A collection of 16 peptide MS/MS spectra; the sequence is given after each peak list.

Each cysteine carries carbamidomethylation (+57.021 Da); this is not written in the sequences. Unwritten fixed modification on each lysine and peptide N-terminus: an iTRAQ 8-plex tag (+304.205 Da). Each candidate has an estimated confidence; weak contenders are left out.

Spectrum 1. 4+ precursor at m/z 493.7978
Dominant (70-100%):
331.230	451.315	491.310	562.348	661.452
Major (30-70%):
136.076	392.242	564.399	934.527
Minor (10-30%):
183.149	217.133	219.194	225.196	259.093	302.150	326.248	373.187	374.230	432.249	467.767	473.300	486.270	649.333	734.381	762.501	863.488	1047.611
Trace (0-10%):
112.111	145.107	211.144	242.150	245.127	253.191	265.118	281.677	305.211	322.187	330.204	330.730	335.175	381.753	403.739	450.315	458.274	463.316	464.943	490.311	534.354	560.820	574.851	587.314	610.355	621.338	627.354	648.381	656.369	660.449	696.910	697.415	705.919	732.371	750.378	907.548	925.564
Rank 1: SVAPFGALYTPLK [confident]
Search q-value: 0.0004; Source protein: Protein transport protein SEC23 (PTTT1_LOCUS1677, A0A8J9RYP7); Protein positions: 33-45; Stretches of unproven order: P4-G6
Ions assigned: y1 (451.315), y2 (564.399), y3 (661.452), y3²⁺ (331.230), y4 (762.501), y4²⁺ (381.753), y5 (925.564), y10²⁺ (705.919), b1 (392.242), b2 (491.310), b3 (562.348), b6 (863.488), b7 (934.527), b8 (1047.611), y5-H2O (907.548), y8-H2O²⁺ (574.851), y9-H2O²⁺ (648.381), y10-H2O²⁺ (696.910), b2-H2O (473.300), a2 (463.316), a3 (534.354), internal-PL-CO (183.149), internal-PL (211.144), internal-PF-CO (217.133), internal-GAL (242.150), internal-PF (245.127), internal-YT (265.118), internal-PFG (302.150), internal-APFG (373.187), internal-PFGAL (486.270), internal-PFGALY (649.333), imm. Y (136.076), tag ion (305.211), y10-H2O²⁺ M+1 (697.415)

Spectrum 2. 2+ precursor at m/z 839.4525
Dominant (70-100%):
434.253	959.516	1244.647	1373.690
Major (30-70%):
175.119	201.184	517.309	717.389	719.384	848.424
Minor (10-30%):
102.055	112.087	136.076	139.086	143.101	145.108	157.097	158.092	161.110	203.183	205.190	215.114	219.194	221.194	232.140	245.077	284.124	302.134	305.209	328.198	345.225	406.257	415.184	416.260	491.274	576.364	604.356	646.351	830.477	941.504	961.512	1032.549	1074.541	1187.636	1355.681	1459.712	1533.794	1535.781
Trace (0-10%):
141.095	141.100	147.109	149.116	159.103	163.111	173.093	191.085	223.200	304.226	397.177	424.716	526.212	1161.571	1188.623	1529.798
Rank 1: EGLDEIAETALGR [confident]
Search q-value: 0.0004; Source protein: Clp ATPase C-terminal domain-containing protein (PTTT1_LOCUS51846, A0A8J9XCV7); Protein positions: 129-141; Stretches of unproven order: none
Ions assigned: y1 (175.119), y2 (232.140), y3 (345.225), y4 (416.260), y5 (517.309), y6 (646.351), y7 (717.389), y8 (830.477), y9 (959.516), y10 (1074.541), y11 (1187.636), y12 (1244.647), b1 (434.253), b2 (491.274), b3 (604.356), b4 (719.384), b5 (848.424), b6 (961.512), b7 (1032.549), y1-NH3 (158.092), y2-NH3 (215.114), y3-NH3 (328.198), y9-H2O (941.504), a1 (406.257), a3 (576.364), internal-TA (173.093), internal-DE (245.077), internal-AET-H2O (284.124), internal-AET (302.134), internal-GLDE (415.184), imm. E (102.055), imm. R-NH3 (112.087)

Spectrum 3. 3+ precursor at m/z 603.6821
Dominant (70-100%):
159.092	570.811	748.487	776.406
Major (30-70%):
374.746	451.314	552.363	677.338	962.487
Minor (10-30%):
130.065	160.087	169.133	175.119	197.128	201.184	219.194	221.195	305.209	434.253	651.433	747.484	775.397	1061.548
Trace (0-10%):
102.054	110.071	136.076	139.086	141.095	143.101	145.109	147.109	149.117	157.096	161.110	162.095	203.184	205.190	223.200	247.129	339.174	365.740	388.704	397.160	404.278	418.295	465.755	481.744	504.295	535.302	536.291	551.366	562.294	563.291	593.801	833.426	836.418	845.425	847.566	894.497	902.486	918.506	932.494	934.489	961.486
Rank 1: EENVWVPVTK [confident]
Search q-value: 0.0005; Source protein: Small ribosomal subunit protein uS5 (PTTT1_LOCUS50395, A0A8J9TYP1); Protein positions: 41-50; Stretches of unproven order: none
Ions assigned: y1 (451.314), y2 (552.363), y3 (651.433), y4 (748.487), y4²⁺ (374.746), b1 (434.253), b2 (563.291), b3 (677.338), b4 (776.406), b5 (962.487), b6 (1061.548), y4-H2O²⁺ (365.740), a2 (535.302), a5 (934.489), internal-VP-CO (169.133), internal-VP (197.128), imm. E (102.054), imm. W (159.092), tag ion (305.209)

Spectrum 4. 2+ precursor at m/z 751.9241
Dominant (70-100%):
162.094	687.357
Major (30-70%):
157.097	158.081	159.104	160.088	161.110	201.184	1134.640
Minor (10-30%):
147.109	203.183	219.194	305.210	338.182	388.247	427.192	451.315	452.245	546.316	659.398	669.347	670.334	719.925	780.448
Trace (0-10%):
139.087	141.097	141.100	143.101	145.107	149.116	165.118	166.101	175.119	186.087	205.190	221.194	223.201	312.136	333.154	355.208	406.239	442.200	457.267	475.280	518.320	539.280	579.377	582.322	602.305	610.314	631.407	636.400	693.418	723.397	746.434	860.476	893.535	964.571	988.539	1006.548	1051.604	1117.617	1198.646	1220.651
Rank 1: M(+15.99)SALSGGQK [probable]
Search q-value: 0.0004; Source protein: ABC transporter domain-containing protein (PHATRDRAFT_27838, B7G0T6); Protein positions: 884-892; Stretches of unproven order: none
Ions assigned: y1 (451.315), y2 (579.377), y3 (636.400), y4 (693.418), y5 (780.448), y6 (893.535), y7 (964.571), y8 (1051.604), b1 (452.245), b2 (539.280), b3 (610.314), b4 (723.397), b2-CH4SO (475.280), b3-CH4SO (546.316), b4-CH4SO (659.398), b5-CH4SO (746.434), b7-CH4SO (860.476), b8-CH4SO (988.539), a3 (582.322), precursor-CH4SO²⁺ (719.925), tag ion (305.210)

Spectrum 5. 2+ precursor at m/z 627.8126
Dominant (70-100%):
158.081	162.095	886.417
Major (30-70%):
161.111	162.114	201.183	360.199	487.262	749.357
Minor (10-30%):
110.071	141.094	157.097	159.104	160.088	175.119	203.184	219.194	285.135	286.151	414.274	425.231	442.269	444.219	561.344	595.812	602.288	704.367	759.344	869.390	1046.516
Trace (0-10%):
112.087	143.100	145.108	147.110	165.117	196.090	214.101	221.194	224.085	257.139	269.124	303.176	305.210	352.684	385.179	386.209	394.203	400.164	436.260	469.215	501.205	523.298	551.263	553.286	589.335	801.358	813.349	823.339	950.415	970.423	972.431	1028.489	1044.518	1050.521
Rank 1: HFDTM(+15.99)QR [probable]
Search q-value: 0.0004; Source protein: Iron starvation induced protein (ISIP2A, B7FYL2); Protein positions: 353-359; Stretches of unproven order: T4-M5
Ions assigned: y1 (175.119), y2 (303.176), y4 (551.263), y6 (813.349), b1 (442.269), b2 (589.335), b3 (704.367), y2-NH3 (286.151), y4-CH4SO (487.262), y5-CH4SO (602.288), y6-CH4SO (749.357), b4-H2O²⁺ (394.203), a1 (414.274), a2 (561.344), precursor-CH4SO²⁺ (595.812), imm. H (110.071), imm. R-NH3 (112.087), tag ion (305.210)

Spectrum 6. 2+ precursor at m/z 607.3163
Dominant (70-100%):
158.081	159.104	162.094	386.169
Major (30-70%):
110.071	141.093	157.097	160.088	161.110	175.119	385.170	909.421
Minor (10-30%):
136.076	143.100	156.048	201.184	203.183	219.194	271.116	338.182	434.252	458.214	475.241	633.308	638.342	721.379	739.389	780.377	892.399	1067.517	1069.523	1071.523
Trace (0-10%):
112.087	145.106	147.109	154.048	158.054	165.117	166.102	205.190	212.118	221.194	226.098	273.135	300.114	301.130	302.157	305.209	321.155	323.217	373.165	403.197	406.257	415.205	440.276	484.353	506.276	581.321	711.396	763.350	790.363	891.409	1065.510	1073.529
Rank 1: EFGTHYR [confident]
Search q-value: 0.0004; Source protein: ABC transporter domain-containing protein (PHATRDRAFT_27838, B7G0T6); Protein positions: 877-883; Stretches of unproven order: none
Ions assigned: y1 (175.119), y2 (338.182), y3 (475.241), y5 (633.308), y6 (780.377), b1 (434.252), b2 (581.321), b3 (638.342), b4 (739.389), y2-NH3 (321.155), y3-NH3 (458.214), y6-NH3 (763.350), b4-H2O (721.379), a1 (406.257), a4 (711.396), imm. H (110.071), imm. R-NH3 (112.087), imm. Y (136.076), tag ion (305.209)

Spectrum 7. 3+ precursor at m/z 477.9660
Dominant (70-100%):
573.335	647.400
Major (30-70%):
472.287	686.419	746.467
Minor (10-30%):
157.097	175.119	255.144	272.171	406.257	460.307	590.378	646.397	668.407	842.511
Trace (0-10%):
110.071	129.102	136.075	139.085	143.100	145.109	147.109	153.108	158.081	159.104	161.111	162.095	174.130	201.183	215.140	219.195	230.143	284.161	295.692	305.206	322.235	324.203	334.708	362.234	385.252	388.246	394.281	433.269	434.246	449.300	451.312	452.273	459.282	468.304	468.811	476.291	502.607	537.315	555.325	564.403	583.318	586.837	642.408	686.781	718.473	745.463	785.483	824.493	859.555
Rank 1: TALGVLTSLPR [confident]
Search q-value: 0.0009; Source protein: Choline/carnitine acyltransferase domain-containing protein (PHATRDRAFT_859, B7G476); Protein positions: 224-234; Stretches of unproven order: A2-L3
Ions assigned: y1 (175.119), y2 (272.171), y3 (385.252), y4 (472.287), y5 (573.335), y6 (686.419), y7 (785.483), y8 (842.511), b1 (406.257), b3 (590.378), b4 (647.400), b5 (746.467), b6 (859.555), y2-NH3 (255.144), y5-H2O (555.325), y6-H2O (668.407), y6-H2O²⁺ (334.708), y8-H2O (824.493), b2-H2O (459.282), a2 (449.300), a5 (718.473), internal-GV-CO (129.102), internal-GV (157.097), internal-LT (215.140)

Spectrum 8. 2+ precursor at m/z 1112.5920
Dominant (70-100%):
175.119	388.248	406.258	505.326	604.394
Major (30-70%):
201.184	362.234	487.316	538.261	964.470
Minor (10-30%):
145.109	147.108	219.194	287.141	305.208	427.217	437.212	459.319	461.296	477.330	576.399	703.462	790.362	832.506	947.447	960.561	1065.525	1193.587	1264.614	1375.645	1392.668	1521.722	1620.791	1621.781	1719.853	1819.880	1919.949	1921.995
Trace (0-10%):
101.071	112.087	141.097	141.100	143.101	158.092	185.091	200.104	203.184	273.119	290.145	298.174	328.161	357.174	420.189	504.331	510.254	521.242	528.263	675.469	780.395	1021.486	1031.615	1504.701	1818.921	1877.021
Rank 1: TVVVEQAQTPSLETFDR [confident]
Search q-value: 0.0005; Source protein: Pentacotripeptide-repeat region of PRORP domain-containing protein (PTTT1_LOCUS33289, A0A8J9X487); Protein positions: 167-183; Stretches of unproven order: P10-S11, L12-E13
Ions assigned: y1 (175.119), y2 (290.145), y3 (437.212), y4 (538.261), y6 (780.395), y8 (964.470), y9 (1065.525), y10 (1193.587), y11 (1264.614), y12 (1392.668), y13 (1521.722), y14 (1620.791), y15 (1719.853), y16 (1818.921), b1 (406.258), b2 (505.326), b3 (604.394), b4 (703.462), b5 (832.506), b6 (960.561), b7 (1031.615), y1-NH3 (158.092), y2-NH3 (273.119), y3-NH3 (420.189), y4-NH3 (521.242), y8-NH3 (947.447), y12-NH3 (1375.645), y13-NH3 (1504.701), b2-H2O (487.316), a2 (477.330), a3 (576.399), a4 (675.469), internal-PS (185.091), internal-QA (200.104), internal-PSL (298.174), internal-QAQ (328.161), internal-VEQ (357.174), internal-PSLE (427.217), internal-PSLET (528.263), imm. Q (101.071), imm. R-NH3 (112.087), y14 M+1 (1621.781)

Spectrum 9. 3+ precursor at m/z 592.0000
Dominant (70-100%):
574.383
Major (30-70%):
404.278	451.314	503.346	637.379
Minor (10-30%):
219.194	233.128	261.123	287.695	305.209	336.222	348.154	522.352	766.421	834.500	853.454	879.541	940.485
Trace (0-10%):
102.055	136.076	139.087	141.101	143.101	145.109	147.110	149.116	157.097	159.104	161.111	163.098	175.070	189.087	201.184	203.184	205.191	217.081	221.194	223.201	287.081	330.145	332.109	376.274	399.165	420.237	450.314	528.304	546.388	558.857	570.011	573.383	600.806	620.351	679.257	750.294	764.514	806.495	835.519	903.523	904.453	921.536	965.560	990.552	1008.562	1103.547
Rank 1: VVAPYSSEDAK [confident]
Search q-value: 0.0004; Source protein: Pyruvate dehydrogenase E1 component subunit beta (PTTT1_LOCUS12162, A0A8J9T1Q3); Protein positions: 150-160; Stretches of unproven order: none
Ions assigned: y1 (451.314), y2 (522.352), y3 (637.379), y4 (766.421), y5 (853.454), y6 (940.485), y7 (1103.547), y8²⁺ (600.806), b1 (404.278), b2 (503.346), b3 (574.383), b5 (834.500), b6 (921.536), b7 (1008.562), y3-NH3 (620.351), b6-H2O (903.523), b7-H2O (990.552), a3 (546.388), internal-SS (175.070), internal-SE-CO (189.087), internal-SE (217.081), internal-PY-CO (233.128), internal-PY (261.123), internal-PYS-H2O (330.145), internal-SED (332.109), internal-PYS (348.154), internal-PYSSED (679.257), imm. E (102.055), imm. Y (136.076), tag ion (305.209)

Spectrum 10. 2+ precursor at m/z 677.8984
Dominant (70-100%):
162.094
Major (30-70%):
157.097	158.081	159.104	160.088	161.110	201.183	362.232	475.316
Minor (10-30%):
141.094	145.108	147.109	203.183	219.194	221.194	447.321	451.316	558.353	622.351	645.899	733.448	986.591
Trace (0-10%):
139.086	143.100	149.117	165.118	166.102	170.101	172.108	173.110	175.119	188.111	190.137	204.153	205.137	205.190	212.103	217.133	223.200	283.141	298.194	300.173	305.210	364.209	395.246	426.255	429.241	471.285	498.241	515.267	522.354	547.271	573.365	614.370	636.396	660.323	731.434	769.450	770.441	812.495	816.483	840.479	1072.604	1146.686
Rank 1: GLM(+15.99)PNAK [confident]
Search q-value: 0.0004; Source protein: Ribosomal protein (PTTT1_LOCUS50296, A0A8J9TYM9); Protein positions: 101-107; Stretches of unproven order: none
Ions assigned: y1 (451.316), y2 (522.354), y3 (636.396), y4 (733.448), b1 (362.232), b2 (475.316), b3 (622.351), y5-CH4SO (816.483), b3-CH4SO (558.353), b5-CH4SO (769.450), b6-CH4SO (840.479), a2 (447.321), precursor-CH4SO²⁺ (645.899), tag ion (305.210)

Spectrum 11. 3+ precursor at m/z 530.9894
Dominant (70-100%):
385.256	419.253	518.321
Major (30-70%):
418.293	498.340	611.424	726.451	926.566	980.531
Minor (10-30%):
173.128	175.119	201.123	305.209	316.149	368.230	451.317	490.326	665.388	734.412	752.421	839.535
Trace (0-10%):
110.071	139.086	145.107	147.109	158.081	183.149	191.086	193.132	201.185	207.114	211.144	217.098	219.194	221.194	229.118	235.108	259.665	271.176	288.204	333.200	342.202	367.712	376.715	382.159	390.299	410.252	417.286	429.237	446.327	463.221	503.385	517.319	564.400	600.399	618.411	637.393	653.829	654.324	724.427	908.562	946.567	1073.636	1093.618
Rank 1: NVFSLDLIPIR [confident]
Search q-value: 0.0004; Source protein: THIF-type NAD/FAD binding fold domain-containing protein (PTTT1_LOCUS22841, A0A8J9S941); Protein positions: 366-376; Stretches of unproven order: none
Ions assigned: y1 (175.119), y2 (288.204), y3 (385.256), y3²⁺ (193.132), y4 (498.340), y5 (611.424), y6 (726.451), y7 (839.535), y8 (926.566), y9 (1073.636), b1 (419.253), b2 (518.321), b3 (665.388), b4 (752.421), b6 (980.531), b7 (1093.618), y2-NH3 (271.176), y3-NH3 (368.230), y8-H2O (908.562), b4-H2O (734.412), a2 (490.326), a3 (637.393), a4 (724.427), internal-SL-CO (173.128), internal-IP-CO (183.149), internal-SL (201.123), internal-FS-CO (207.114), internal-IP (211.144), internal-FS-H2O (217.098), internal-LD (229.118), internal-FS (235.108), internal-SLD (316.149), internal-LDL (342.202), internal-SLDL (429.237), internal-FSLD (463.221)

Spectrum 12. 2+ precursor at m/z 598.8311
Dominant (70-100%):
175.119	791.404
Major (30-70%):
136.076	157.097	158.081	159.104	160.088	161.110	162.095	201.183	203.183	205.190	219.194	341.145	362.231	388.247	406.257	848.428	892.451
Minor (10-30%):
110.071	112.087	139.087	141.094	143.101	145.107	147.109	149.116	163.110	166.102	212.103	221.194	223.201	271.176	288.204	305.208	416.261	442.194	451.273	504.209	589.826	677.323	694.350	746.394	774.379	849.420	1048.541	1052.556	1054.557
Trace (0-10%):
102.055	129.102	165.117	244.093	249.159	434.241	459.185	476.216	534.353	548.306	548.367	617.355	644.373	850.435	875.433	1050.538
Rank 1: TPNEYIR [confident]
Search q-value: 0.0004; Source protein: ABC transporter domain-containing protein (PHATRDRAFT_27838, B7G0T6); Protein positions: 739-745; Stretches of unproven order: none
Ions assigned: y1 (175.119), y2 (288.204), y3 (451.273), y5 (694.350), y6 (791.404), b1 (406.257), b3 (617.355), b4 (746.394), y2-NH3 (271.176), y3-NH3 (434.241), y5-NH3 (677.323), y6-NH3 (774.379), b5-NH3 (892.451), precursor-H2O²⁺ (589.826), internal-PNE (341.145), internal-PNEY (504.209), imm. E (102.055), imm. R-NH3 (112.087), imm. Y (136.076)

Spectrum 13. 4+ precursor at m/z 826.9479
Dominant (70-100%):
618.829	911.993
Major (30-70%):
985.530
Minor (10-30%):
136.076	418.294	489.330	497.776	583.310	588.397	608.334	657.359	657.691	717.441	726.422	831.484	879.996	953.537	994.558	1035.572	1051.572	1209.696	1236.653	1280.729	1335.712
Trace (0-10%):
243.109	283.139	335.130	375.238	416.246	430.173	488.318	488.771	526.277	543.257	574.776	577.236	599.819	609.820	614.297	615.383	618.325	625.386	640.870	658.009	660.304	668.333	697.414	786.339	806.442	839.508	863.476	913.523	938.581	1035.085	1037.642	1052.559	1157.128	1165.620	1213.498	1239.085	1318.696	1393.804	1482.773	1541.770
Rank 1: IAVENYGNAVFPNAM(+15.99)IAGDVVITHLLSR [confident]
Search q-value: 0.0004; Source protein: Phosphoadenosine phosphosulphate reductase domain-containing protein (PHATR_25956, B5Y5U1); Protein positions: 74-101; Stretches of unproven order: A14-M15, G18-D19, L26-R28
Ions assigned: y3 (375.238), y4 (488.318), y5 (625.386), y6 (726.422), y7 (839.508), y8 (938.581), y9 (1037.642), y11 (1209.696), y12 (1280.729), y12²⁺ (640.870), y13 (1393.804), y13²⁺ (697.414), y15²⁺ (806.442), y16²⁺ (863.476), y17²⁺ (911.993), y17³⁺ (608.334), y18²⁺ (985.530), y18³⁺ (657.359), b1 (418.294), b2 (489.330), b3 (588.397), b4 (717.441), b5 (831.484), b6 (994.558), b7 (1051.572), b8 (1165.620), b9 (1236.653), b10 (1335.712), b11 (1482.773), y17-CH4SO²⁺ (879.996), b10-NH3 (1318.696), internal-GNA (243.109), internal-PNA (283.139), internal-PNAM(+15.99) (430.173), internal-PNAM(+15.99)I (543.257), internal-PNAM(+15.99)IA (614.297), imm. Y (136.076), y18³⁺ M+1 (657.691)

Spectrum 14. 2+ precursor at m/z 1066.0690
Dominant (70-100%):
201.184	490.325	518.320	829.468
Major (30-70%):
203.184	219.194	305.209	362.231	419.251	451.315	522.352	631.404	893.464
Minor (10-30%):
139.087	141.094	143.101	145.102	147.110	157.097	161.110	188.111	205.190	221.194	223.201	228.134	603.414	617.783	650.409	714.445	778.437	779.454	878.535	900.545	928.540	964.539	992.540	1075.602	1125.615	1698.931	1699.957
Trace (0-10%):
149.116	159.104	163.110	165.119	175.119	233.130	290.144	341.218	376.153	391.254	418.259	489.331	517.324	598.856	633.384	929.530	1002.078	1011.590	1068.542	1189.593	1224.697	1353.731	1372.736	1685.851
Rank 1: GGVIM(+15.99)DVM(+15.99)NVEQAK [confident]
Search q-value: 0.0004; Source protein: pyridoxal 5'-phosphate synthase (glutamine hydrolyzing) (PHATRDRAFT_29885, B7G8H7); Protein positions: 32-45; Stretches of unproven order: M8-V10
Ions assigned: y1 (451.315), y2 (522.352), y3 (650.409), y4 (779.454), b1 (362.231), b2 (419.251), b3 (518.320), b4 (631.404), b5 (778.437), b6 (893.464), b7 (992.540), y3-NH3 (633.384), y7-CH4SO (1075.602), b5-CH4SO (714.445), b6-CH4SO (829.468), b7-CH4SO (928.540), a2 (391.254), a3 (490.325), a7 (964.539), internal-GV (157.097), internal-IM(+15.99)D (376.153), tag ion (305.209)

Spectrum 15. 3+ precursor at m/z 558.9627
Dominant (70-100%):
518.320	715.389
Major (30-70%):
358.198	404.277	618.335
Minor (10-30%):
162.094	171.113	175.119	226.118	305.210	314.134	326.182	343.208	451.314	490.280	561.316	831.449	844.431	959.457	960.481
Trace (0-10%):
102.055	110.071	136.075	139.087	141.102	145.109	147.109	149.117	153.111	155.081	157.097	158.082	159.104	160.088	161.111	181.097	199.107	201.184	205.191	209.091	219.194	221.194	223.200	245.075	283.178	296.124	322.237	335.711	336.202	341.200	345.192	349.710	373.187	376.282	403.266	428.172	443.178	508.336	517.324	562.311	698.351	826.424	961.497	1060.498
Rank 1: VNPTDEPGAFPAR [confident]
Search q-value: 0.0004; Source protein: TNase-like domain-containing protein (PHATRDRAFT_50440, B7GE46); Protein positions: 72-84; Stretches of unproven order: P11-A12
Ions assigned: y1 (175.119), y3 (343.208), y4 (490.280), y5 (561.316), y6 (618.335), y7 (715.389), y7²⁺ (358.198), y8 (844.431), y9 (959.457), y10 (1060.498), b1 (404.277), b2 (518.320), b5 (831.449), y3-NH3 (326.182), y8-H2O (826.424), a1 (376.282), internal-PG (155.081), internal-PT-CO (171.113), internal-PT-H2O (181.097), internal-PT (199.107), internal-PGA (226.118), internal-DE (245.075), internal-PTD-H2O (296.124), internal-PTD (314.134), internal-PGAF (373.187), internal-PTDE (443.178), imm. E (102.055), tag ion (305.210)

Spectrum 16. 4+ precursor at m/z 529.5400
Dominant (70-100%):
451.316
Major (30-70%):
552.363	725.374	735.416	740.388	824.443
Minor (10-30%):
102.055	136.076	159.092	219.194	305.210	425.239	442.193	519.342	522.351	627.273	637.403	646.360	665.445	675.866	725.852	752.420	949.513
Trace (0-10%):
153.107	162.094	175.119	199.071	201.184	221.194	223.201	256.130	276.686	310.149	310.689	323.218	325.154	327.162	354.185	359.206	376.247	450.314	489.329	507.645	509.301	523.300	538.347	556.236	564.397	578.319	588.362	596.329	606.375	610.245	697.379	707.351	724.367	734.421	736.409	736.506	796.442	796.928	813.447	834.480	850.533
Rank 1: FGSEVPSAADNALTK [confident]
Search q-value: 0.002; Source protein: V-SNARE coiled-coil homology domain-containing protein (PTTT1_LOCUS37370, A0A8J9X618); Protein positions: 33-47; Stretches of unproven order: F1-G2, P6-D10, N11-A12
Ions assigned: y1 (451.316), y2 (552.363), y2²⁺ (276.686), y3 (665.445), y5 (850.533), y10²⁺ (646.360), b2 (509.301), b3 (596.329), b4 (725.374), b5 (824.443), b3-H2O (578.319), a4 (697.379), a5 (796.442), internal-PSA (256.130), internal-PSAAD (442.193), internal-PSAADN (556.236), imm. E (102.055), tag ion (305.210)

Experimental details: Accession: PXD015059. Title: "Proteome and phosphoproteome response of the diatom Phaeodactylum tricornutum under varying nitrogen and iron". Material from Phaeodactylum tricornutum was analysed. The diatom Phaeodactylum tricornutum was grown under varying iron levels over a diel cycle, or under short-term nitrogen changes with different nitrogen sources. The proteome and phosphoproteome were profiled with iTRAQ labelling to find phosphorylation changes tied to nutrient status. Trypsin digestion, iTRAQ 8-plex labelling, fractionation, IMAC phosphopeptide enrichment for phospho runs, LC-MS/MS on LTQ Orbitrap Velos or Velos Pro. Digest: trypsin. Mass spectrometer: LTQ Orbitrap Velos.